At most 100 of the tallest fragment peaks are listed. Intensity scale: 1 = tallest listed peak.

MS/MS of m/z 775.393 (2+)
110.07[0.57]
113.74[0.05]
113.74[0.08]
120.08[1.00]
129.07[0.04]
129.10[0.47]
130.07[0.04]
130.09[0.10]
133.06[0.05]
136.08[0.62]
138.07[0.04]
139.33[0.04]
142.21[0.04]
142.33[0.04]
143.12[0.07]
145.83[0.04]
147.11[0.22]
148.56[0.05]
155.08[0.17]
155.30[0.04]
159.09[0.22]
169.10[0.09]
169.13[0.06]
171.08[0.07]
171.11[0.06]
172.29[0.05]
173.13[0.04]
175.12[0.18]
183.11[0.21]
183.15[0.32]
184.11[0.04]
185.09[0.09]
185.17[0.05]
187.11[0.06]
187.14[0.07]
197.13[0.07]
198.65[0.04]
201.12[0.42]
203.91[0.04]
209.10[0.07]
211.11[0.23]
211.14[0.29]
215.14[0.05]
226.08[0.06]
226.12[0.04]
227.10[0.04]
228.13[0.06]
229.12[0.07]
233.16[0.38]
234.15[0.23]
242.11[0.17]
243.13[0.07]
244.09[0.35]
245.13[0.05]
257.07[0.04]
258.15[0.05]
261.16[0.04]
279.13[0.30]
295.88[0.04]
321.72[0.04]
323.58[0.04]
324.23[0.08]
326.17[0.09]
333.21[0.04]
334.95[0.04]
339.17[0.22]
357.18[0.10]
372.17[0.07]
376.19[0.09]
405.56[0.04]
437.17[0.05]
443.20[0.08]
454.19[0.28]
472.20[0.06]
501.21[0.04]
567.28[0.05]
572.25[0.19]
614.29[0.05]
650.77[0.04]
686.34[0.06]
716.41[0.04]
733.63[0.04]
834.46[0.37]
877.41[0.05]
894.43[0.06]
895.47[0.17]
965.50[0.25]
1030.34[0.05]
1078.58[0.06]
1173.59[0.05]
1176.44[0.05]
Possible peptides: {"EVQDLMSTLEAVSK": "99%"}
PTMs: none; Elemental formula: C65H112N16O25S; Bond coverage: 8 of 13; Measured neutral mass: 1548.771 Da; Stretches of unproven order: E1-V2, S7-A11
Interpreted peaks: y1+ = 147.11, y2+ = 234.15, y3+ = 333.21, y8+ = 834.46, y9+ = 965.50, y10+ = 1078.58, b2+ = 229.12, b3+ = 357.18, b4+ = 472.20, y1-H2O+ = 129.10, y1-NH3+ = 130.09, b2-H2O+ = 211.11, b3-H2O+ = 339.17, b4-H2O+ = 454.19, b5-H2O+ = 567.28, a2+ = 201.12, AVS internal = 258.15

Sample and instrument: Proteins were digested with trypsin. For these measurements the instrument was Q Exactive.